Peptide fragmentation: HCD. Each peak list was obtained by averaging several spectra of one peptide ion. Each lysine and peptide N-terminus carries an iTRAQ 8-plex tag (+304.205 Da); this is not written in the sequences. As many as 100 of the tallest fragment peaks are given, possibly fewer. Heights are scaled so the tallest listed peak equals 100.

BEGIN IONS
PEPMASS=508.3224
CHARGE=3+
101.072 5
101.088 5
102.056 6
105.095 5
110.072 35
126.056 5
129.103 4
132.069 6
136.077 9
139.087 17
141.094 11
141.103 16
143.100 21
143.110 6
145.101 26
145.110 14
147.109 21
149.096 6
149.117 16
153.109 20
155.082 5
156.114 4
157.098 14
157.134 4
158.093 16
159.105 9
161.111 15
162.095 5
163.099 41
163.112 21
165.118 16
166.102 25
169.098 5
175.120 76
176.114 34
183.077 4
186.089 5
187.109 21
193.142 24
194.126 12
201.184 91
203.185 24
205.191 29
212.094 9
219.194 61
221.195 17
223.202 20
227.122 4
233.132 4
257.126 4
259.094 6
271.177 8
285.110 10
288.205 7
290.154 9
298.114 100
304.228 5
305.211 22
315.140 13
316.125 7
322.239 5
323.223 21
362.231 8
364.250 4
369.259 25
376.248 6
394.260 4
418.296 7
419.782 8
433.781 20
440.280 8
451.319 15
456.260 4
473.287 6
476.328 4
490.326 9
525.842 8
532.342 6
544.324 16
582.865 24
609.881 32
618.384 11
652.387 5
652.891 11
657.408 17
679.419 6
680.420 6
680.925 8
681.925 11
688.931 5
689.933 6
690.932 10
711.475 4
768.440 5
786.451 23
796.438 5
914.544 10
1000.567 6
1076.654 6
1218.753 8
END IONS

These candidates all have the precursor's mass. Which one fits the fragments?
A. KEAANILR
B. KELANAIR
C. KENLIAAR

B, namely KELANAIR.

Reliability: 0.99
What each peak is:
| m/z | ion |
|---|---|
| 102.056 | imm. E |
| 158.093 | y(1)-NH3+ |
| 175.120 | y(1)+ |
| 257.126 | internal ANA |
| 271.177 | y(2)-NH3+ |
| 288.205 | y(2)+ |
| 305.211 | whole tag |
| 369.259 | b(1)++ |
| 433.781 | b(2)++ |
| 456.260 | y(4)-NH3+ |
| 473.287 | y(4)+ |
| 490.326 | b(3)++ |
| 525.842 | b(4)++ |
| 544.324 | y(5)+ |
| 582.865 | b(5)++ |
| 609.881 | b(6)-NH3++ |
| 618.384 | b(6)++ |
| 657.408 | y(6)+ |
| 768.440 | y(7)-H2O+ |
| 786.451 | y(7)+ |
| 1218.753 | b(6)-NH3+ |